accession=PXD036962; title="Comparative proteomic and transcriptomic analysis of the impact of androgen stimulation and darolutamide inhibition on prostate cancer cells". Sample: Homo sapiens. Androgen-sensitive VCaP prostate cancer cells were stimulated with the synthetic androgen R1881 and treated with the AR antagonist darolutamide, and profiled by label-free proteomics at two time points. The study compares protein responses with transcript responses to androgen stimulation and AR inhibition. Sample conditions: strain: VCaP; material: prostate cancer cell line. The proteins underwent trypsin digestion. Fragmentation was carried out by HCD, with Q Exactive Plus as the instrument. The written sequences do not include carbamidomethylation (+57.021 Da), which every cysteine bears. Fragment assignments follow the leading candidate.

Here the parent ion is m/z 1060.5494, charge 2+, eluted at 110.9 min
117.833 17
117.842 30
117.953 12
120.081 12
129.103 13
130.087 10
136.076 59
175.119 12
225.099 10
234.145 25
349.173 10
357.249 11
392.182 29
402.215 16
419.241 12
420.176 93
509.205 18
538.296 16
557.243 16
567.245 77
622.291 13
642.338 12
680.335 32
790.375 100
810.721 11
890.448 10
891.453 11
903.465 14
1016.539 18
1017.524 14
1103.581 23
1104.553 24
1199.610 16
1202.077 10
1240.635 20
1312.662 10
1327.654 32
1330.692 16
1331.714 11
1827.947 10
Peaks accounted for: imm. F 120.081, y(1)-18 129.103, y(1)-17 130.087, imm. Y 136.076, internal-SH 225.099, y(2) 234.145, y(3) 349.173, a(3) 392.182, b(3) 420.176, y(4) 509.205, internal-PALCD 557.243, b(4) 567.245, y(5) 622.291, b(5) 680.335, y(7) 790.375, y(8) 903.465, y(9) 1016.539, b(8) 1017.524, y(10) 1103.581, b(9) 1104.553, b(10)-18 1199.610, y(11) 1240.635, y(12) 1327.654, b(11) 1330.692
Putative peptide: (+27.99)-LDYFLLSHSLLPALCDSK
Confidence: good, 90%
Molecular formula: C97H150N22O29S
Error: +8.6 ppm
Backbone bonds with an ion: 13 of 17
Source protein: DNA repair nuclease/redox regulator APEX1 (APEX1, P27695)
Organism: Homo sapiens